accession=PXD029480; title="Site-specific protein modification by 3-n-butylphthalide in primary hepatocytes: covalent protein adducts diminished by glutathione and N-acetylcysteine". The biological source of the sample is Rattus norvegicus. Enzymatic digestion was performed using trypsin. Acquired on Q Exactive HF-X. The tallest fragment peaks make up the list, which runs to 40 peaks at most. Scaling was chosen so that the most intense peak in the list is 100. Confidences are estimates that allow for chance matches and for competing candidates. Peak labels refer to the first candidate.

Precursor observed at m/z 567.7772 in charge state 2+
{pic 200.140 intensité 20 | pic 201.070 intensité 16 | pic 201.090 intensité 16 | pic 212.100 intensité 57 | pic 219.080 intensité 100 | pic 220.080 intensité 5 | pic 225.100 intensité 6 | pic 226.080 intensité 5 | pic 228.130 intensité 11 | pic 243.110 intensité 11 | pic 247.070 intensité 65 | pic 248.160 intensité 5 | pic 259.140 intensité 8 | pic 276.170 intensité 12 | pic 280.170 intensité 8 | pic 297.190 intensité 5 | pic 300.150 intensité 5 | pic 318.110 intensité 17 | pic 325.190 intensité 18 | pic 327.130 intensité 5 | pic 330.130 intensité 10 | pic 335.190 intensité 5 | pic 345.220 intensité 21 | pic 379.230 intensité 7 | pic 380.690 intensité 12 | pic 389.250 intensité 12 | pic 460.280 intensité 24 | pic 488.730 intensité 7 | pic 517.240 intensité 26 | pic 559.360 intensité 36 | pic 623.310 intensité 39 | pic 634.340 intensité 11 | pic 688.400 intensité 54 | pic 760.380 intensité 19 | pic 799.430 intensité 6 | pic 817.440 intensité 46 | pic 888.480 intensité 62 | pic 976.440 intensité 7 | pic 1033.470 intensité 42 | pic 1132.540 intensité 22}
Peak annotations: 276.170 is y2, 389.250 is y3, 460.280 is y4, 559.360 is y5, 688.400 is y6, 817.440 is y7, 888.480 is y8, 247.070 is b2, 318.110 is b3, 259.140 is y2-NH3, 799.430 is y7-H2O, 219.080 is a2, 330.130 is internal AEE
Call: DMAEEVAITR - 99%
Mods: none; Elemental formula: C46H79N13O18S; Monoisotopic mass: 1133.5387 Da; Mass error: +1.0 ppm; Intensity explained: 52%; Bonds covered: 7 of 9; Measured neutral mass: 1133.540 Da